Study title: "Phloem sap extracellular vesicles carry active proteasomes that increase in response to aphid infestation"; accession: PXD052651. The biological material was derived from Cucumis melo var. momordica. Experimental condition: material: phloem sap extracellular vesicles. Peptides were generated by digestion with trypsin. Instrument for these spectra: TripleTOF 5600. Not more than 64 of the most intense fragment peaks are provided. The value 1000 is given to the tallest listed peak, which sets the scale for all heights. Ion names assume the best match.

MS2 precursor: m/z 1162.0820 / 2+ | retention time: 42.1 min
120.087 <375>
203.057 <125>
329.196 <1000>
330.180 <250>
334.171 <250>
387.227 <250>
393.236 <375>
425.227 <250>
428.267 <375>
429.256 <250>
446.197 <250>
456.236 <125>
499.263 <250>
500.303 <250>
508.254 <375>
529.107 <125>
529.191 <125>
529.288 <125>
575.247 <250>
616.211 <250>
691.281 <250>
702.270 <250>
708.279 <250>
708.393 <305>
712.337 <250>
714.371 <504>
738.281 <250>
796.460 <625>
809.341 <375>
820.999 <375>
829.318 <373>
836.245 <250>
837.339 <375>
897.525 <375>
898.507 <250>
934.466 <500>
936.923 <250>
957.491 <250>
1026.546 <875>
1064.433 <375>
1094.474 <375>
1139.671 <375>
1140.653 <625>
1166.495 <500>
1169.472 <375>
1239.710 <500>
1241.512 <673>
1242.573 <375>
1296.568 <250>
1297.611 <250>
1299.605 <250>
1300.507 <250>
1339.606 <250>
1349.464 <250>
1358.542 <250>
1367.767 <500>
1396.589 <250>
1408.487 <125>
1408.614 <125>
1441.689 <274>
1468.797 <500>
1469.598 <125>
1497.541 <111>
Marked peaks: [(329.20, "y3 +PGR"), (428.27, "y4 +V"), (796.46, "y8"), (897.53, "y9 +T"), (1026.55, "y10 +E"), (1139.67, "y11 +I"), (1367.77, "y13 +EV"), (1468.80, "y14 +T"), (708.28, "b6"), (1297.61, "b11"), (575.25, "b5-18"), (837.34, "b7-18"), (1166.50, "b10-18"), (1408.61, "b12-18")]
Proposed peptide: EQFSTDFTEVIETSPLAVPGR
Match confidence: 90%
Lower-ranked matches: none
Mods: none
Molecular formula: C103H159N25O36
Calculated mass: 2322.1380 Da
Precursor error: +4.9 ppm
Intensity explained: 31%
Bond coverage: 9 of 20
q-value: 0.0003
Protein match: mannosyl-glycoprotein endo-beta-N-acetylglucosaminidase (E5676_scaffold529G00270, A0A5A7SX49)
Taxon: Cucumis melo
Observed mass: 2322.149 Da
Stretches of unproven order: E1-D6, E9-V10, S14-A17, P19-R21